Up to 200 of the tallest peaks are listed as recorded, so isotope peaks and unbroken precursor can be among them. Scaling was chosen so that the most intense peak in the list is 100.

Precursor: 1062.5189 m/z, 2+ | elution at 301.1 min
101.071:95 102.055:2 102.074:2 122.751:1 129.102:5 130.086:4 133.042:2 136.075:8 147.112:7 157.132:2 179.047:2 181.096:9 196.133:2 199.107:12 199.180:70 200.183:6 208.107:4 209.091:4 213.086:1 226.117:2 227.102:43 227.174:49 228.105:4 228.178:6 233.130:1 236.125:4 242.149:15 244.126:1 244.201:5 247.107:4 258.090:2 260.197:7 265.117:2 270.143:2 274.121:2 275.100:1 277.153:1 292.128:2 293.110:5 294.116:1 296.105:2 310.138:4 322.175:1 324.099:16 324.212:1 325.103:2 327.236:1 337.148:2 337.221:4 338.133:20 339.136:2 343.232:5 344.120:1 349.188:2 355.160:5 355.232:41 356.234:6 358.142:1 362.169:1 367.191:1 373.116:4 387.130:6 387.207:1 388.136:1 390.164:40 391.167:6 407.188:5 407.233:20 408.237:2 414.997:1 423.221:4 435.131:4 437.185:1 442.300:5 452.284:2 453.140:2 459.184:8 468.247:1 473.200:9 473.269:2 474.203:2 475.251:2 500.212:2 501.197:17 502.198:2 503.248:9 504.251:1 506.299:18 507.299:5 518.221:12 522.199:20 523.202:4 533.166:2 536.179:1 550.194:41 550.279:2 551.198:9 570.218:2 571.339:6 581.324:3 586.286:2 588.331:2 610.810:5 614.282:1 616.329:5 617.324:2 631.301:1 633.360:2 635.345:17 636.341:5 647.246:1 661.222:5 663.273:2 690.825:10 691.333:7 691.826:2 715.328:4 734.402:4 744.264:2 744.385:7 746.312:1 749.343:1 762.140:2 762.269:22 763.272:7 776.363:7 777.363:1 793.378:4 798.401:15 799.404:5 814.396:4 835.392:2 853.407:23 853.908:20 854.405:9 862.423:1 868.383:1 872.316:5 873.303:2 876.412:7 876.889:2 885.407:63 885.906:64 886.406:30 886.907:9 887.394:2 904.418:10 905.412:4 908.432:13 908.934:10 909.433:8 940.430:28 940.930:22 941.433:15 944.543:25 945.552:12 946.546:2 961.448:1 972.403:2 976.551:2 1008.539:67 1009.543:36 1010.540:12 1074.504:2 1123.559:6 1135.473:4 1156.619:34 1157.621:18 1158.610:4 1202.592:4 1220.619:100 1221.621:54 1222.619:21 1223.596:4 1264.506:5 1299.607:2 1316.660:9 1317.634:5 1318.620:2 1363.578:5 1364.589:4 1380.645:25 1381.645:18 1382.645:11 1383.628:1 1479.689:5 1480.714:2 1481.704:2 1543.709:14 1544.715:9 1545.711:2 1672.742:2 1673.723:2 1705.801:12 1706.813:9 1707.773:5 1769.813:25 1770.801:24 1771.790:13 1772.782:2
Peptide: LLQPEYC(+57.02)PDPLYEVM(+15.99)LK
Confidence: 99%
Mods: carbamidomethylation on C7 and oxidation on M15
Calculated mass: 2123.0319 Da
Error: -4.1 ppm
Share of listed intensity explained: 81%
Cleavages seen: 14 of 16
Protein match: Hepatocyte growth factor receptor (MET, P08581)
Order taken from the database: P10-L11
Marked peaks: 101.071 = Q immonium; 102.055 = E immonium; 102.074 = Q immonium 13C; 129.102 = y1-18; 130.086 = y1-17; 133.042 = C(cam) immonium; 136.075 = Y immonium; 147.112 = y1; 199.107 = internal PE-28; 199.180 = a2; 200.183 = a2 13C; 209.091 = internal PE-18; 213.086 = internal PD; 226.117 = internal QP; 227.102 = internal PE; 227.174 = b2; 228.105 = internal PE 13C; 228.178 = b2 13C; 242.149 = internal LQ; 247.107 = internal VM(+15.99); 258.090 = internal C(+57.02)P; 260.197 = y2; 265.117 = internal EY-28; 275.100 = internal EY-18; 277.153 = internal LY; 293.110 = internal EY; 294.116 = internal EY 13C; 296.105 = internal YC(+57.02)-28; 310.138 = internal PDP; 324.099 = internal YC(+57.02); 325.103 = internal YC(+57.02) 13C; 327.236 = a3; 337.148 = internal QPE-18; 337.221 = b3-18; 343.232 = y3-64; 355.160 = internal QPE; 355.232 = b3; 356.234 = b3 13C; 373.116 = internal C(+57.02)PD; 390.164 = internal PEY; 391.167 = internal PEY 13C; 407.233 = y3; 408.237 = y3 13C; 423.221 = internal PDPL; 435.131 = internal EYC(+57.02)-18; 442.300 = y4-64; 452.284 = b4; 453.140 = internal EYC(+57.02); 503.248 = internal PLYE; 504.251 = internal PLYE 13C; 506.299 = y4; 507.299 = y4 13C; 518.221 = internal QPEY; 536.179 = internal YC(+57.02)PD; 550.194 = internal PEYC(+57.02); 551.198 = internal PEYC(+57.02) 13C; 571.339 = y5-64; 581.324 = b5; 586.286 = internal PDPLY; 610.810 = y10^2+; 617.324 = y5-18; 635.345 = y5; 647.246 = internal PEYC(+57.02)P; 690.825 = y11^2+; 691.333 = y11^2+ 13C; 715.328 = internal PDPLYE; 734.402 = y6-64; 744.385 = b6; 762.269 = internal PEYC(+57.02)PD; 763.272 = internal PEYC(+57.02)PD 13C; 798.401 = y6; 799.404 = y6 13C; 853.407 = y14-64^2+; 853.908 = y14-64^2+ 13C; 854.405 = y14-64^2+ 13C2; 876.412 = y14-18^2+; 876.889 = y14-17^2+; 885.407 = y14^2+; 885.906 = y14^2+ 13C; 886.406 = y14^2+ 13C2; 886.907 = y14^2+ 13C3; 887.394 = b7-17; 904.418 = b7; 940.430 = y15-18^2+; 940.930 = y15-18^2+ 13C; 941.433 = y15-18^2+ 13C2; 944.543 = y8-64; 945.552 = y8-64 13C; 1008.539 = y8; 1009.543 = y8 13C; 1010.540 = y8 13C2; 1123.559 = y9; 1156.619 = y10-64; 1157.621 = y10-64 13C; 1202.592 = y10-18; 1220.619 = y10; 1221.621 = y10 13C; 1222.619 = y10 13C2; 1380.645 = y11; 1381.645 = y11 13C; 1382.645 = y11 13C2; 1543.709 = y12; 1544.715 = y12 13C; 1545.711 = y12 13C2; 1672.742 = y13; 1705.801 = y14-64; 1706.813 = y14-64 13C; 1769.813 = y14

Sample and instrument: The sample is from Homo sapiens. Experimental condition: extract: multidrug inhibitor bead kinase enrichment; method: 2 m monolithic silica-C18 column, Q Exactive. Digested with trypsin. Frag. method: HCD.